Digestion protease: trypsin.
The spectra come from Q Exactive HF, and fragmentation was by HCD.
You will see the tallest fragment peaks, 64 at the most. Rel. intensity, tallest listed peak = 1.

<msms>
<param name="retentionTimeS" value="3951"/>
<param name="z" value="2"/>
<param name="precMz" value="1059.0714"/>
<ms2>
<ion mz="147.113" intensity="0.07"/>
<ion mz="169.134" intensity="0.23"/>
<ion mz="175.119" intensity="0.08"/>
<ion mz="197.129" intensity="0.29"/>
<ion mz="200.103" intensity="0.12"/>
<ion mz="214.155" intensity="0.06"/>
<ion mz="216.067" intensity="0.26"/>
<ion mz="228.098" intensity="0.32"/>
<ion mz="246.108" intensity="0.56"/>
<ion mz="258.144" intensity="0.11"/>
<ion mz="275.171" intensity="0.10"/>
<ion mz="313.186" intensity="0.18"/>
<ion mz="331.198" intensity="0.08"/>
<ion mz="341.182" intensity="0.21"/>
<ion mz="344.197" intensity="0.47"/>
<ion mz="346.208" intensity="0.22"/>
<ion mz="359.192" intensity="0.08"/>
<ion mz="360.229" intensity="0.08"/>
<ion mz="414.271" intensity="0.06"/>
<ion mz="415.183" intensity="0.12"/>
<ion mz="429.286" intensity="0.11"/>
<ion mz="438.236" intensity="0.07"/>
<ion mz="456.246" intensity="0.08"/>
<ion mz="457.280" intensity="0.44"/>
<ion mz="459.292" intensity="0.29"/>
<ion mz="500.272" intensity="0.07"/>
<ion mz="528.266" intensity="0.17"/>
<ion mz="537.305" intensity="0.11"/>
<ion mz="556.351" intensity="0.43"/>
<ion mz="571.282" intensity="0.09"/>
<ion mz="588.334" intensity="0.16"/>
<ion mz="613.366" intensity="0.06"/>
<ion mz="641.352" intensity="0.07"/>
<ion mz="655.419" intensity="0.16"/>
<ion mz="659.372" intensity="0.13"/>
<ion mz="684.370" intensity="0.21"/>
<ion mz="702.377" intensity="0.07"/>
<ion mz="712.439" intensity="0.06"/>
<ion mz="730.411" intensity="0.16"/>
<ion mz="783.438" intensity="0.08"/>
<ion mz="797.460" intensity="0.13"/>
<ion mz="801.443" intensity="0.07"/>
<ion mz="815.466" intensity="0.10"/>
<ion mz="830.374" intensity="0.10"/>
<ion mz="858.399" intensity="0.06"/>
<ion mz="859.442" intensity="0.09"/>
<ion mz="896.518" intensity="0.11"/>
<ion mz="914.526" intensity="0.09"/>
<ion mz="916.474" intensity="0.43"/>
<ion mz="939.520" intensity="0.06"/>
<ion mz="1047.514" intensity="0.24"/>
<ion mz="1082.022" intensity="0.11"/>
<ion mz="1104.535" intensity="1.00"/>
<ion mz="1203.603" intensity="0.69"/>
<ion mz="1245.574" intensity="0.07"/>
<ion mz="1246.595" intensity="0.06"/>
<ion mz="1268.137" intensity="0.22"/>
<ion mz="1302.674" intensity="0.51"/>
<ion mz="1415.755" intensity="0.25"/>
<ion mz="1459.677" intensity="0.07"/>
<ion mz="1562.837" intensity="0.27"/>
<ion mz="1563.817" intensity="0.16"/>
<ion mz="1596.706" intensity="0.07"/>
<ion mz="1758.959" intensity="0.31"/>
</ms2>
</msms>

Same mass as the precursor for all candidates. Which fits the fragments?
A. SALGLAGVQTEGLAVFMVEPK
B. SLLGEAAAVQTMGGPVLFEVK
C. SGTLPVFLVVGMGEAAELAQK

Answer: C

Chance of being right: 0.99
Fragment assignments: 147.11 y1, 275.17 y2, 346.21 y3, 459.29 y4, 588.33 y5, 659.37 y6, 730.41 y7, 916.47 y9, 1047.51 y10, 1104.54 y11, 1203.60 y12, 1302.67 y13, 1415.76 y14, 1562.84 y15, 1758.96 y17, 246.11 b3, 359.19 b4, 456.25 b5, 702.38 b7, 815.47 b8, 914.53 b9, 258.14 y2-NH3, 228.10 b3-H2O, 341.18 b4-H2O, 438.24 b5-H2O, 537.31 b6-H2O, 684.37 b7-H2O, 797.46 b8-H2O, 896.52 b9-H2O, 331.20 a4, 169.13 int. PV-CO, 197.13 int. PV, 200.10 int. AQ, 313.19 int. LAQ, 344.20 int. PVF, 360.23 int. VFL, 457.28 int. LPVF, 556.35 int. PVFLV, 655.42 int. PVFLVV